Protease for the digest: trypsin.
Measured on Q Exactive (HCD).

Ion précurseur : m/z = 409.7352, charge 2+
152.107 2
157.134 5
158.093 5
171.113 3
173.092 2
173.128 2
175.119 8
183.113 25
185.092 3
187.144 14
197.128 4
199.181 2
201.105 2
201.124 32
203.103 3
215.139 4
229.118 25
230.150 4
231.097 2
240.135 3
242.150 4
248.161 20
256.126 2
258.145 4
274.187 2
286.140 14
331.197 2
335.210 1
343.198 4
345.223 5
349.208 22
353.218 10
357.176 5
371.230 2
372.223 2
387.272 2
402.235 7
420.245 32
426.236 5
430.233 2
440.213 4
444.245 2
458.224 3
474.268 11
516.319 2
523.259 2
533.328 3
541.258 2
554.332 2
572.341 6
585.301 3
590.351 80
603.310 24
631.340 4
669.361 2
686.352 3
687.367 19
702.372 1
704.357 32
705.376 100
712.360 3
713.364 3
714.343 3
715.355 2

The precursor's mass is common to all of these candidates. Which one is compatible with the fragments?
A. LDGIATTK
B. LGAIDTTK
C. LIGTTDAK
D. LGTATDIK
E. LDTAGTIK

LDGIATTK (A). Matches (b and y ions) = 8 for A, 5 for B, 1 for C, 4 for D and 4 for E.

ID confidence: near certain, 99%
Peak assignments: GI internal 171.113; AT internal 173.092; TT-H2O internal 185.092; a2 201.124; TT internal 203.103; b2 229.118; y2-H2O 230.150; GIA internal 242.150; y2 248.161; a3 258.145; b3 286.140; y3-H2O 331.197; GIAT internal 343.198; y3 349.208; DGIA internal 357.176; y4-H2O 402.235; y4 420.245; y5 533.328; y6-H2O 572.341; y6 590.351; y7-H2O 687.367; y7 705.376